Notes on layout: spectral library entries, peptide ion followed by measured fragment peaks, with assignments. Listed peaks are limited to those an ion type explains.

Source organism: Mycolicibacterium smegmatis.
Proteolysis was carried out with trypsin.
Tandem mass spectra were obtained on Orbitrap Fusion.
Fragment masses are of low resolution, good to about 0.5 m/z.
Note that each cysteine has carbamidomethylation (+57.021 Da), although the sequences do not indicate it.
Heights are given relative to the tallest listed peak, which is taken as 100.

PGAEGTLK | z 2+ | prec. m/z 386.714
127.10(30) [a(2)]
129.11(100) [y(1)-H2O]
147.13(93) [y(1)]
155.11(54) [b(2)]
198.11(12) [a(3)]
226.12(73) [b(3)]
260.20(40) [y(2)]
355.19(35) [b(4)]
361.30(23) [y(3)]
412.25(22) [b(5)]
418.29(32) [y(4)]
547.28(13) [y(5)]
600.38(12) [y(6)-H2O]
618.39(16) [y(6)]
675.46(80) [y(7)]
676.51(15) [y(7) M+1]
Confidence in the match: 99%